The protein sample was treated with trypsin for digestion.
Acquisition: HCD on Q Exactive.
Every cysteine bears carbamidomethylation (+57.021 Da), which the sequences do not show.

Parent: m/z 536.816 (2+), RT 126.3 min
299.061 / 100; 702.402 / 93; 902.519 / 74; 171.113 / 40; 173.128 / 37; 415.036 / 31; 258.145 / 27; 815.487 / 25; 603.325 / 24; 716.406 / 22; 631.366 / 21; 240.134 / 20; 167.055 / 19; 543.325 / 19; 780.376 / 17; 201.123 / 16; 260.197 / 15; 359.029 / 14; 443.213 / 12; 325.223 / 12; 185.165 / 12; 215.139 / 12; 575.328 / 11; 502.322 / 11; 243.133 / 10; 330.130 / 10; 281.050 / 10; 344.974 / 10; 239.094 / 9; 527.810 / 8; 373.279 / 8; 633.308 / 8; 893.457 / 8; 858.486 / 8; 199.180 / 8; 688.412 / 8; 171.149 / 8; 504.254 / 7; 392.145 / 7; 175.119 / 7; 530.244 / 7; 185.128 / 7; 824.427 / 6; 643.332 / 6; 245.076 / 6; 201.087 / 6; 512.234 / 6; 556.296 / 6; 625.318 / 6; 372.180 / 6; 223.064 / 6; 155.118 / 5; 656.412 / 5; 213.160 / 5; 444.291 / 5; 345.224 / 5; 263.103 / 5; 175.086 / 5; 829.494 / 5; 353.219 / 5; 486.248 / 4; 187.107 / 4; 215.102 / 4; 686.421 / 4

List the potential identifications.
GLSLAEELLK, probability 99%

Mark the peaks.
702.402 = y6, 902.519 = y8, 171.113 = b2, 258.145 = b3, 815.487 = y7, 631.366 = y5, 240.134 = b3-18, 260.197 = y2, 443.213 = internal-LAEE, 502.322 = y4, 330.130 = internal-AEE, 527.810 = parent-18^2, 373.279 = y3, 353.219 = b4-18

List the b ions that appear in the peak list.
b2 and b3.

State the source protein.
Porphobilinogen deaminase (hemC, O66621), residues 281 to 290.